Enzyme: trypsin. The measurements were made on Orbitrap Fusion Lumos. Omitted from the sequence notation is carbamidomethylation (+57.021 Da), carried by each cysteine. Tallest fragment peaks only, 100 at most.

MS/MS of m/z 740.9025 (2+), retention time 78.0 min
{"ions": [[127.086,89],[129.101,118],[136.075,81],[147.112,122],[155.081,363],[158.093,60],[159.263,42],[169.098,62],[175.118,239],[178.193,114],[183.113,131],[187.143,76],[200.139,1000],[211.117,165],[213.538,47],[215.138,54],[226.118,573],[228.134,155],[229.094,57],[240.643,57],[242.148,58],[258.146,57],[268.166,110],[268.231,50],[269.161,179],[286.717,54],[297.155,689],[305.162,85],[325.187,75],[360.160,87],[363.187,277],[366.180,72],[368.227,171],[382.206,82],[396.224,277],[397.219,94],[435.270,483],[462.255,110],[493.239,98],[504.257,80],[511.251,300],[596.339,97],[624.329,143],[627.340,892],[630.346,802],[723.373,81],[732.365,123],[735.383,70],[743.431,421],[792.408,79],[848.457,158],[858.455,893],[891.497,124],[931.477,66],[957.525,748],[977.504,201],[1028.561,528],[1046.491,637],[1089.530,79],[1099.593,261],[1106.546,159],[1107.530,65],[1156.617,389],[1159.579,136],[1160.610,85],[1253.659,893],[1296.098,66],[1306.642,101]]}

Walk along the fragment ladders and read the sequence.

For precursor m/z 740.9025 and charge 2+: neutral mass 1479.790 Da.

y series from the C-terminal end, starting value H2O + H+ (19.018):
y1 147.112: +128.094 = K
y3 363.187: +216.075 = maybe D + T, or E + S; order not shown
y4 462.255: +99.068 = V
y6 630.346: +168.091 = maybe A + P; order not shown
y7 743.431: +113.085 = L/I
y8 858.455: +115.024 = D
y9 957.525: +99.070 = V
y10 1028.561: +71.036 = A
y11 1099.593: +71.032 = A
y12 1156.617: +57.024 = G
y13 1253.659: +97.042 = P
Intact peptide (MH+) less the final y ion: 227.14 = maybe A + R, or L/I + N, or Q + V; order not shown

Here is the b series, read from the N-terminus and starting from a proton (1.007):
b2 228.134: +227.127 = maybe A + R, or L/I + N, or Q + V; order not shown
b3 325.187: +97.053 = P
b4 382.206: +57.019 = G

What the steps support is [gap 227.127]PGAAVDL[gap 168.091]V[gap 216.075]K; they leave the rest open. Read L as L or I.

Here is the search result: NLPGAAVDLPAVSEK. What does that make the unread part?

227.127 = NL (calculated 227.127)
168.091 = PA (calculated 168.090)
216.075 = SE (calculated 216.075)
Calculated mass 1479.793 Da; observed 1479.790 Da.

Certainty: very strong, 99%
What each peak is:
mz,ion
147.112,y1
363.187,y3
462.255,y4
630.346,y6
743.431,y7
858.455,y8
957.525,y9
1028.561,y10
1099.593,y11
1156.617,y12
1253.659,y13
627.340,y13++
228.134,b2
325.187,b3
382.206,b4
129.101,y1-H2O
258.146,y2-H2O
931.477,b10-NH3
200.139,a2
127.086,int. PG-CO
155.081,int. PG
169.098,int. PA
226.118,int. PGA
242.148,int. AAV
268.166,int. LPG
297.155,int. PGAA
396.224,int. PGAAV
511.251,int. PGAAVD